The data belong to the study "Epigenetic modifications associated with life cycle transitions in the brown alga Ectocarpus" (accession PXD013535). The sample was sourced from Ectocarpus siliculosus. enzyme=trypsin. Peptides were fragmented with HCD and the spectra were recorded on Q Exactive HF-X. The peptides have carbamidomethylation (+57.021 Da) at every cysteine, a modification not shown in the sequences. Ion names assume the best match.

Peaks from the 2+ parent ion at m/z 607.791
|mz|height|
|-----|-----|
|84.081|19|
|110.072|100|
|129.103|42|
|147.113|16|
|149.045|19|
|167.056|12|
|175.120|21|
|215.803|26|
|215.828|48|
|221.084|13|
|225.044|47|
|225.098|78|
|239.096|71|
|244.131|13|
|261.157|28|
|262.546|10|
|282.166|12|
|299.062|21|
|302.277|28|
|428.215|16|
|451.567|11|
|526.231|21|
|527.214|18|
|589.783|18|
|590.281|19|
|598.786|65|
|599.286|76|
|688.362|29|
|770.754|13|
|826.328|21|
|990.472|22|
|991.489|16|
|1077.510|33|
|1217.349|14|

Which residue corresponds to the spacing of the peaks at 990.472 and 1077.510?
The interval measures 87.038 and matches serine (S), residue mass 87.032.

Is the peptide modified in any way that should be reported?
No modification to report.

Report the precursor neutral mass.
Take the m/z, subtract 1.00728, multiply what remains by 2, and you get 1213.567 Da.

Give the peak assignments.
147.113 [y1] | 261.157 [y2] | 688.362 [y6] | 990.472 [y9] | 1077.510 [y10] | 225.098 [b2] | 527.214 [b5] | 826.328 [b8] | 129.103 [y1-H2O] | 244.131 [y2-NH3] | 526.231 [b10-NH3(2+)] | 598.786 [precursor-H2O(2+)] | 599.286 [precursor-NH3(2+)] | 428.215 [internal PSDK] | 84.081 [K-NH3 immonium] | 110.072 [H immonium]

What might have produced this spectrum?
HSSNTPSDKNK, 0.99

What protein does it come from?
Histone deacetylase interacting domain-containing protein (Esi_0042_0060, D7G0X2), residues 737 to 747.

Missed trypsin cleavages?
Cleavage did not occur after K9; the total is 1.

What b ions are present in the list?
b2, b5 and b8.

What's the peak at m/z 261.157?
For m/z 261.157, the assignment is y2: the last 2 residues (NK), charge 1+.